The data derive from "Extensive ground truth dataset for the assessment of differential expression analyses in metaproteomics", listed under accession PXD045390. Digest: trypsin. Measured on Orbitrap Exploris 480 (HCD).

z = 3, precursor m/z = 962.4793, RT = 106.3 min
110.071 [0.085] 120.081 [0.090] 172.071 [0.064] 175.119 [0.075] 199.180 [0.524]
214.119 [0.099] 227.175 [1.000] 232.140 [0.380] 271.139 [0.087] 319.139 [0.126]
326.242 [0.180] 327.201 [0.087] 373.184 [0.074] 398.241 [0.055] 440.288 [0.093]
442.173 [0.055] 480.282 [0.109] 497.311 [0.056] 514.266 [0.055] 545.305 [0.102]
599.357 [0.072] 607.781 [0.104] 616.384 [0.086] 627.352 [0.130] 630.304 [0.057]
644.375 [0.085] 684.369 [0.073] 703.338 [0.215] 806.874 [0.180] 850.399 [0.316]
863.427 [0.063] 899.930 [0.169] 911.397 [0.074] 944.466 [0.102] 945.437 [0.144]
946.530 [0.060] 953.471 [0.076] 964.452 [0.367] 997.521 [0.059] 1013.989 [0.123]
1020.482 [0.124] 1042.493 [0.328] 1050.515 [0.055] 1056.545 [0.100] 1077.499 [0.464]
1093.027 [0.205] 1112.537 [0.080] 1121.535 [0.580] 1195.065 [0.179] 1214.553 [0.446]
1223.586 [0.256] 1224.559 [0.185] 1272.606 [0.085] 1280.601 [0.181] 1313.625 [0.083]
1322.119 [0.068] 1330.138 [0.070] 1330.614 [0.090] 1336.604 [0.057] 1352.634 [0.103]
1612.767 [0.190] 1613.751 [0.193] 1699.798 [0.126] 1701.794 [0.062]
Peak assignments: 175.119 = y1, 232.140 = y2, 703.338 = y7, 1020.482 = y10, 1077.499 = y11, 1214.553 = y12, 607.781 = y12++, 1313.625 = y13, 1612.767 = y16, 806.874 = y16++, 1699.798 = y17, 850.399 = y17++, 899.930 = y18++, 964.452 = y19++, 1013.989 = y20++, 1042.493 = y21++, 1093.027 = y22++, 1121.535 = y23++, 1195.065 = y24++, 1223.586 = y25++, 1280.601 = y26++, 1330.138 = y27++, 227.175 = b2, 326.242 = b3, 440.288 = b4, 497.311 = b5, 644.375 = b6, 945.437 = y9-H2O, 1112.537 = y23-H2O++, 480.282 = b5-NH3, 627.352 = b6-NH3, 684.369 = b7-NH3, 953.471 = b20-NH3++, 199.180 = a2, 616.384 = a6, 172.071 = internal-NG, 214.119 = internal-VN, 271.139 = internal-VNG, 319.139 = internal-NGF, 327.201 = internal-LVN, 110.071 = immonium H, 120.081 = immonium F
First choice: LLVNGFGTGVEVSPAMVHGGPYPATSDGR, very strong
Modifications: none | Elemental formula: C127H197N35O40S | Calculated monoisotopic mass: 2884.4178 Da | Share of listed intensity explained: 82% | Cleavages seen: 19 of 28 | Measured neutral mass: 2884.416 Da